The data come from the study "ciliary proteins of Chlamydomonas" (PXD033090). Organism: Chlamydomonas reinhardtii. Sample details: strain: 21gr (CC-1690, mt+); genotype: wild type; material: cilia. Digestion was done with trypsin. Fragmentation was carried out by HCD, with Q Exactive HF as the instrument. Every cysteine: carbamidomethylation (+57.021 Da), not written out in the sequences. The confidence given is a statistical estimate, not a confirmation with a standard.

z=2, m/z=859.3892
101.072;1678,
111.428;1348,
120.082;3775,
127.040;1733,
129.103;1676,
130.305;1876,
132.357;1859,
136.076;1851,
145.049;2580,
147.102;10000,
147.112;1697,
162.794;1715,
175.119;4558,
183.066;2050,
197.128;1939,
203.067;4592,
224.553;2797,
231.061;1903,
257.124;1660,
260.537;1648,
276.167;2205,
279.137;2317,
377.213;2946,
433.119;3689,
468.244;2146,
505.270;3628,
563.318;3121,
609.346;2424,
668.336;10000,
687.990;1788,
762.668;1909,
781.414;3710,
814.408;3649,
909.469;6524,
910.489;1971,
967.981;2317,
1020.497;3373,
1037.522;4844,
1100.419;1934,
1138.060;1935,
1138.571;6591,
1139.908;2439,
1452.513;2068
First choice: SDDDFTQQLYQTTR - very high, 99%
PTMs: none
Calculated monoisotopic mass: 1716.7591 Da
Matched intensity: 52%
Source protein: Uncharacterized protein (CHLRE_02g103700v5, A0A2K3E2H5)
Residues: 122-135
Interpreted peaks: y1 = 175.119, y2 = 276.167, y3 = 377.213, y4 = 505.270, y5 = 668.336, y6 = 781.414, y7 = 909.469, y8 = 1037.522, y9 = 1138.571, b2 = 203.067, b4 = 433.119, y8-NH3 = 1020.497, int. DD = 231.061, int. QQ = 257.124, imm(Q) = 101.072, imm(F) = 120.082, imm(Y) = 136.076